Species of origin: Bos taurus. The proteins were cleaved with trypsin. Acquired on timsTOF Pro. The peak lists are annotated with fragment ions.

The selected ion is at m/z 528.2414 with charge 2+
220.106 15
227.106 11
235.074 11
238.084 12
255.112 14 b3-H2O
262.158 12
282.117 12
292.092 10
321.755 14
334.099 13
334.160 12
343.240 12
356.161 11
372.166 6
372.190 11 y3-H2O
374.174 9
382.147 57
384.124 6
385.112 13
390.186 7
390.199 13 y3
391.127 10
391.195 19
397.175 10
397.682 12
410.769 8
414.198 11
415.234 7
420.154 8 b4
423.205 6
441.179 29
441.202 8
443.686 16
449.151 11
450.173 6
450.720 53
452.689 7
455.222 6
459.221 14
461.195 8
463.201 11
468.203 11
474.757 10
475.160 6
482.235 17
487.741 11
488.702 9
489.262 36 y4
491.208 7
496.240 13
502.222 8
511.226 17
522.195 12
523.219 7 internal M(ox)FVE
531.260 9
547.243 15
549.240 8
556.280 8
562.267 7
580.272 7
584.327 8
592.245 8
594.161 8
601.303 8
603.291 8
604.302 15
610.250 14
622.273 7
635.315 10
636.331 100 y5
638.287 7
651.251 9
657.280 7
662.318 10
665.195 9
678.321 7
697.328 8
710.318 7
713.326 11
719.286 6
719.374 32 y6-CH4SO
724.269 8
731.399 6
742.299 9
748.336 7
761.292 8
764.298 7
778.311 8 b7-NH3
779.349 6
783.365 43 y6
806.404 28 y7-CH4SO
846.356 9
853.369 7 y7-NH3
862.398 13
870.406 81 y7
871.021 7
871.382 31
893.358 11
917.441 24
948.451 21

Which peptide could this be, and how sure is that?
GQSM(ox)FVENK [99%]

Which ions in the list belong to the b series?
b4.

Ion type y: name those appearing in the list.
y3, y4, y5, y6 and y7.

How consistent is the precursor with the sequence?
The calculated m/z is 528.2449, so the error is -6.7 ppm.

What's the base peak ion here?
m/z 636.331 is labelled y5, which refers to the last 5 residues (FVENK), charge 1+.